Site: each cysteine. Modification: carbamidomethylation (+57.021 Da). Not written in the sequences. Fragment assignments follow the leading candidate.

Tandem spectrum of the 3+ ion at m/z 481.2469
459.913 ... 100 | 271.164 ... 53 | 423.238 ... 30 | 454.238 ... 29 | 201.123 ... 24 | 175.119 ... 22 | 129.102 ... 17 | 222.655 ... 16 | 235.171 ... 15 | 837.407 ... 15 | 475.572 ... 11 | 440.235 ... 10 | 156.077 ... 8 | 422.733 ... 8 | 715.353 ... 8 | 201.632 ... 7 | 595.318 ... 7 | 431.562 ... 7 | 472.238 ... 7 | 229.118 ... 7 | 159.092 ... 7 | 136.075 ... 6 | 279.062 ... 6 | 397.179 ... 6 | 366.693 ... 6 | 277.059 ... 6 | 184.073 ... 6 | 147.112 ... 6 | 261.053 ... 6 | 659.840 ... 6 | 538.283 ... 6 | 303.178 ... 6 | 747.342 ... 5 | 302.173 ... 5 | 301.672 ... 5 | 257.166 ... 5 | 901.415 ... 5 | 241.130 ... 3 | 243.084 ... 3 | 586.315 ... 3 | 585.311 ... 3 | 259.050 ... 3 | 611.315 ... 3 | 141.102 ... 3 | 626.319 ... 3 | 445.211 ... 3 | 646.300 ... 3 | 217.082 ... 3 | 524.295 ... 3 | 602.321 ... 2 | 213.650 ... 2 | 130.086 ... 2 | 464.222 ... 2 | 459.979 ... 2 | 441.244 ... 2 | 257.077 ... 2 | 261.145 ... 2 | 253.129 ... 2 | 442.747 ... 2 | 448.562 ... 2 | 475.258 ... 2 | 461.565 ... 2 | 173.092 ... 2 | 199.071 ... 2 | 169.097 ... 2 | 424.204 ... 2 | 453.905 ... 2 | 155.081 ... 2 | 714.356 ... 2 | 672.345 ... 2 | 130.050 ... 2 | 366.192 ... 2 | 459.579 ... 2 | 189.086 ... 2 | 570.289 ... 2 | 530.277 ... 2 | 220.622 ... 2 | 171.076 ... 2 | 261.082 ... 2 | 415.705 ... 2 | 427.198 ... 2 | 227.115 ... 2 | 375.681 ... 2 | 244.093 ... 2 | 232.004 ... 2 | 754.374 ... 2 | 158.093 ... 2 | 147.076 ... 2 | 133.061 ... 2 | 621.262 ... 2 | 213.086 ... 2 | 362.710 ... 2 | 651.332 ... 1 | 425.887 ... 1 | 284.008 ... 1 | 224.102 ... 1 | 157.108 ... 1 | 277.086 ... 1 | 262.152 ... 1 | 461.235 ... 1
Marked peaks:
y1+: 175.119
y2+: 303.178
y3+: 440.235
y3++: 220.622
y4+: 626.319
y5+: 754.374
y6+: 901.415
b3++: 213.650
b4++: 271.164
y1-H2O+: 157.108
y1-NH3+: 158.093
y6-CH4SO+: 837.407
b4-NH3+: 524.295
precursor-CH4SO+++: 459.913
precursor-NH3+++: 475.572
Imm-W: 159.092
Best candidate: RIRDM(ox)QWHQR
Assignment confidence: 99%
Modified residues: oxidation on M5; Error: +2.2 ppm; Matched intensity: 39%; Organism: Homo sapiens; Precursor neutral mass: 1440.719 Da; Residues the ladder does not order: R1-R3

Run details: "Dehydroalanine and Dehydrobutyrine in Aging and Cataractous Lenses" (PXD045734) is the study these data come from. Sample: Homo sapiens. Proteolysis: trypsin. Acquisition: HCD on Q Exactive.